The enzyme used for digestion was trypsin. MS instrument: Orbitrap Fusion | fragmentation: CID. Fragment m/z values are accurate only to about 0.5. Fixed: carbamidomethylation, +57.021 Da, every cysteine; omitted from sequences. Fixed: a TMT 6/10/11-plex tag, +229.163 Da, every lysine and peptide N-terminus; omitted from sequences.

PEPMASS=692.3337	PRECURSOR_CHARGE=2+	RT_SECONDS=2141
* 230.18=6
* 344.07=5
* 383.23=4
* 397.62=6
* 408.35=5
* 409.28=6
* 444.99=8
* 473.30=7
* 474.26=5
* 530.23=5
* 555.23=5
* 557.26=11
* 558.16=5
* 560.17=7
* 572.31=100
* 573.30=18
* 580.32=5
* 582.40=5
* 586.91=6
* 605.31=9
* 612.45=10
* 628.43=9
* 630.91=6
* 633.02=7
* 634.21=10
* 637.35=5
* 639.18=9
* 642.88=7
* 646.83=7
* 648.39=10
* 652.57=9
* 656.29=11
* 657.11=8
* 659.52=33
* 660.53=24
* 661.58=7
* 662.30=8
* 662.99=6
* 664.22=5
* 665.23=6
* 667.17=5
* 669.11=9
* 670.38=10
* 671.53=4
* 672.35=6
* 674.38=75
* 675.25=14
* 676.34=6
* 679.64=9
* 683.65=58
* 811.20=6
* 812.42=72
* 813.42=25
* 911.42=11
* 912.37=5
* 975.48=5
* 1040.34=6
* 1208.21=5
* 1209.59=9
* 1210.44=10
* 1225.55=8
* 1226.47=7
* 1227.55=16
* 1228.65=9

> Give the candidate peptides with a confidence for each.
NESHDYPHR
Match probability: 95%

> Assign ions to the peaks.
409.28 (y3+); 572.31 (y4+); 911.42 (y7+); 1040.34 (y8+); 473.30 (b2+); 560.17 (b3+); 812.42 (b5+); 975.48 (b6+); 1209.59 (b8+); 605.31 (b8++); 555.23 (y4-NH3+); 670.38 (y5-NH3+); 683.65 (precursor-H2O++); 573.30 (y4+ isotope); 671.53 (y5-NH3+ isotope); 813.42 (b5+ isotope); 912.37 (y7+ isotope)